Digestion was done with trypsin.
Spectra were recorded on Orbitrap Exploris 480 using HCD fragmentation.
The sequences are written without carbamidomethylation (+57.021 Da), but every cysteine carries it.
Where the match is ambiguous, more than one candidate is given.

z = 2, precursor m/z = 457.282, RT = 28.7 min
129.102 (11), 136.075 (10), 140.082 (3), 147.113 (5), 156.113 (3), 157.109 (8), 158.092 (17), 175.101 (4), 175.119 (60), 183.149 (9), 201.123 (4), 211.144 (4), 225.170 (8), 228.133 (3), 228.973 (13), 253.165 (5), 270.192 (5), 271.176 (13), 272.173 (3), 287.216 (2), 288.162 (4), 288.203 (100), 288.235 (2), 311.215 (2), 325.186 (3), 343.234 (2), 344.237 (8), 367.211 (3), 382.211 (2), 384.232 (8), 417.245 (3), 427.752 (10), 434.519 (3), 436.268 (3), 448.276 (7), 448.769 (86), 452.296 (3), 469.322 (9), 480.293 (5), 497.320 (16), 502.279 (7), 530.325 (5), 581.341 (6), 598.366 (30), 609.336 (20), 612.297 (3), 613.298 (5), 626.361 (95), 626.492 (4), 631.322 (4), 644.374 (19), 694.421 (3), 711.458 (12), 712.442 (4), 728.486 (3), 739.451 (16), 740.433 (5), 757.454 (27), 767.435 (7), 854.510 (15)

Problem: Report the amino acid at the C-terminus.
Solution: R (arginine).

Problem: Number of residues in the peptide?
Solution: It has 7 residues.

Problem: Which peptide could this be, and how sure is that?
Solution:
- RLNLELR - very high

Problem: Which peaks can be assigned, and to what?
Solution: y2+ = 288.203, b5+ = 626.361, parent-NH3++ = 448.769, y1+ = 175.119, a5+ = 598.366, y6+ = 757.454, b5-NH3+ = 609.336, y5+ = 644.374, y1-NH3+ = 158.092, b6+ = 739.451, b4+ = 497.320, y2-NH3+ = 271.176, a4+ = 469.322, b3+ = 384.232, y1-H2O+ = 157.109, parent-H2O++ = 448.276, b4-NH3+ = 480.293, y6-NH3+ = 740.433, y4+ = 530.325, b2+ = 270.192, b2-NH3+ = 253.165, LN internal = 228.133, y3+ = 417.245, b3-NH3+ = 367.211

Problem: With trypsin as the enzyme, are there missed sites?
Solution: 1 missed: after R1.

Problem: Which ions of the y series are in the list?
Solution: y1, y2, y3, y4, y5 and y6.

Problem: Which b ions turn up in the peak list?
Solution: b2, b3, b4, b5 and b6.

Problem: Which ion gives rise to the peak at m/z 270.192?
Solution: The ion observed at m/z 270.192 is b2+. It represents the first 2 residues (RL), charge 1+.